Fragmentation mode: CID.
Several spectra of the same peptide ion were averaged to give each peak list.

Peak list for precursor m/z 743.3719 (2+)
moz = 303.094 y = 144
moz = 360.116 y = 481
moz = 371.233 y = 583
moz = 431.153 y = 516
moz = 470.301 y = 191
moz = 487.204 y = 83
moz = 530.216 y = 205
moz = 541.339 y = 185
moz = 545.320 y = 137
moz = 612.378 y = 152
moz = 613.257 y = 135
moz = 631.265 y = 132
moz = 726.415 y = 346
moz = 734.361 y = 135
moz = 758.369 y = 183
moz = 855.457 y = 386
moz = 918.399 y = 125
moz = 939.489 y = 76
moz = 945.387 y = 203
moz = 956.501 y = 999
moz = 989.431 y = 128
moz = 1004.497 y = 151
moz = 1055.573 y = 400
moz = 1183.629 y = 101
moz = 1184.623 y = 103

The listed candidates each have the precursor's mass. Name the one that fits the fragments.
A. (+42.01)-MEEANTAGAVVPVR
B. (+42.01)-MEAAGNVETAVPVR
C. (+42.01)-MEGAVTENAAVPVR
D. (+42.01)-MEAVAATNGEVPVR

C.

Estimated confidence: very strong, 99%
What each peak is: {"303.09": "b2", "360.12": "b3", "371.23": "y3", "431.15": "b4", "470.30": "y4", "530.22": "b5", "541.34": "y5", "612.38": "y6", "613.26": "b6-H2O", "631.27": "b6", "726.42": "y7", "734.36": "prec-H2O++", "855.46": "y8", "939.49": "y9-NH3", "945.39": "b9", "956.50": "y9", "1055.57": "y10", "1183.63": "y12", "1184.62": "y12 iso1"}